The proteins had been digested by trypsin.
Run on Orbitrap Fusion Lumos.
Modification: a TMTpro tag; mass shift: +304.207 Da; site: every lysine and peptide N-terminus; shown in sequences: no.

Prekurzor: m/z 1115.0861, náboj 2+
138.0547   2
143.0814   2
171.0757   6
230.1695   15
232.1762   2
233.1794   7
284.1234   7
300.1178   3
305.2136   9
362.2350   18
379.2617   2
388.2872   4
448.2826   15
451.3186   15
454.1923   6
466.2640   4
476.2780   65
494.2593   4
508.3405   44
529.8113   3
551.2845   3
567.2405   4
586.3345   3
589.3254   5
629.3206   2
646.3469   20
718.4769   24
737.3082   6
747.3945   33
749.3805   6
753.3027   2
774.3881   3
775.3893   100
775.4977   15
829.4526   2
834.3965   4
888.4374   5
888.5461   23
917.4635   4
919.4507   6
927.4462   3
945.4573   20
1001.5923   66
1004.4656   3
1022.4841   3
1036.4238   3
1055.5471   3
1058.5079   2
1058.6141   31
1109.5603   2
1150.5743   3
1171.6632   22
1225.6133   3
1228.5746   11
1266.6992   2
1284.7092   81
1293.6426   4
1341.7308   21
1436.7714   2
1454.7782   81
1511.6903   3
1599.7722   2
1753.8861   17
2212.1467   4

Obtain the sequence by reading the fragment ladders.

Since the precursor at m/z 1115.0861 has charge 2+, its neutral mass is 2228.158 Da.

Beginning at water plus a proton (19.018), read the y ions from the C-terminus:
y1 451.3186: +432.3008 = K(+304.21)
y2 508.3405: +57.0219 = G
y4 718.4769: +210.1364 = maybe L/I + P; order not shown
y5 775.4977: +57.0208 = G
y6 888.5461: +113.0484 = P(+15.99)
y7 1001.5923: +113.0462 = P(+15.99)
y8 1058.6141: +57.0218 = G
y9 1171.6632: +113.0491 = P(+15.99)
y10 1284.7092: +113.0460 = P(+15.99)
y11 1341.7308: +57.0216 = G
y12 1454.7782: +113.0474 = P(+15.99)
y? 1753.8861: +299.1079 = a gap, not read here
Mass difference, last y ion to MH+: 475.28 = maybe G + N, after taking off the terminal +304.21; order not shown

From the N-terminus, the b series, with one proton (1.007) as its origin:
b1 362.2350: +361.2277 = G with the terminal +304.21
b2 476.2780: +114.0430 = N
b3 589.3254: +113.0474 = P(+15.99)
b4 646.3469: +57.0215 = G
b5 775.3893: +129.0424 = E
b6 888.4374: +113.0481 = P(+15.99)
b7 945.4573: +57.0199 = G
b8 1058.5079: +113.0506 = P(+15.99)
b? 1228.5746: +170.0667 = a gap, not read here
b? 1511.6903: +283.1157 = maybe P + W; order not shown

Reading, N- to C-terminus: GNP(ox)GEP(ox)GP(ox)P(ox)GP(ox)P(ox)G[210.1364]GK (unresolved stretches are given as masses).

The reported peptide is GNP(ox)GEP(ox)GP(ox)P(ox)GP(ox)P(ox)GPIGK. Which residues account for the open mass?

Gap 210.1364 -> PI (210.137)
The whole peptide comes to 2228.157 Da, against 2228.158 measured.

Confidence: 90%
Assigned peaks: b5 = 775.39, y10 = 1284.71, y12 = 1454.78, y7 = 1001.59, b2 = 476.28, y2 = 508.34, a5 = 747.39, y8 = 1058.61, y4 = 718.48, y6 = 888.55, y9 = 1171.66, y11 = 1341.73, b7 = 945.46, b4 = 646.35, b1 = 362.24, y15 = 1753.89, a2 = 448.28, y1 = 451.32, y5 = 775.50, b10 = 1228.57, tag ion = 305.21, int. P(ox)GP(ox) = 284.12, int. P(ox)G = 171.08, int. P(ox)GP(ox)P(ox)G = 454.19, b6 = 888.44, b3 = 589.33, int. P(ox)P(ox)GPI = 494.26, int. P(ox)GP(ox)P(ox)GP(ox) = 567.24, a7 = 917.46, int. P(ox)GE = 300.12, b13 = 1511.69, y9++ = 586.33, y8++ = 529.81, b7-H2O = 927.45, int. P(ox)P(ox)GPIG = 551.28, b8 = 1058.51, int. P(ox)G-CO = 143.08, b4-NH3 = 629.32